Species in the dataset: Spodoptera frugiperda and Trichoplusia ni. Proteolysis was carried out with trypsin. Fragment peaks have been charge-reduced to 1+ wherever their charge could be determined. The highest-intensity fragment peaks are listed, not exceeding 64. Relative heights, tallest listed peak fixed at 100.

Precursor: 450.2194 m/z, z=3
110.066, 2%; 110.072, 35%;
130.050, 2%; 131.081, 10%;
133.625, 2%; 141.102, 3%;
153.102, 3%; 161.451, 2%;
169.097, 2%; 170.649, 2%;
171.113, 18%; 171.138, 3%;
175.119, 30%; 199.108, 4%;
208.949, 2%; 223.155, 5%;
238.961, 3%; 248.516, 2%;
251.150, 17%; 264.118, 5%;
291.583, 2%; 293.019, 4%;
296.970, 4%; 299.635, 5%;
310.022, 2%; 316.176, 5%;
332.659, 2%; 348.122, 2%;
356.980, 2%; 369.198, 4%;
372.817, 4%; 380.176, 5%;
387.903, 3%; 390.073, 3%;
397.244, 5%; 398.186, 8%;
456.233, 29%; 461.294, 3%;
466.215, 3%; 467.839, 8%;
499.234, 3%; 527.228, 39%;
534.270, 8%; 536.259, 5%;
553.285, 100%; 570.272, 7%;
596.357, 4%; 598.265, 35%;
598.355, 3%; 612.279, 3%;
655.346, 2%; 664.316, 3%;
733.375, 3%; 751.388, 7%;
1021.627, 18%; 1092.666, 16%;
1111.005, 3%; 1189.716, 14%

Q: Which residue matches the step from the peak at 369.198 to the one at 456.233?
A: Taking the difference yields 87.035, in agreement with serine (S), residue mass 87.032.

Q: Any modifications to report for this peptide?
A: Yes, the peptide is modified: oxidation on M3.

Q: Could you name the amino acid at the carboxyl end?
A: R, that is, arginine.

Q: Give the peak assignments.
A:
m/z 175.119: y1+
m/z 369.198: y3+
m/z 456.233: y4+
m/z 553.285: y5+
m/z 751.388: y7+
m/z 251.150: b2+
m/z 398.186: b3+
m/z 527.228: b4+
m/z 264.118: b4++
m/z 598.265: b5+
m/z 299.635: b5++
m/z 536.259: y5-NH3+
m/z 733.375: y7-H2O+
m/z 380.176: b3-H2O+
m/z 534.270: b5-CH4SO+
m/z 223.155: a2+
m/z 499.234: a4+
m/z 570.272: a5+
m/z 141.102: internal AP-CO
m/z 169.097: internal AP
m/z 171.113: internal PT-CO
m/z 199.108: internal PT
m/z 348.122: internal M[+15.9949]EA
m/z 110.072: H immonium

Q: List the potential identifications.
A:
* HLM[+15.9949]EAPTPSGHR (99%)

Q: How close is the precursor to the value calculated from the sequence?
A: theoretical_mz=450.2191; error=+0.7 ppm.

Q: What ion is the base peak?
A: The m/z 553.285 peak is y5+, meaning the last 5 residues (PSGHR), charge 1+.

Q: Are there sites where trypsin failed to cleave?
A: No, none.

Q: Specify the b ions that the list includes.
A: b2, b3, b4 and b5.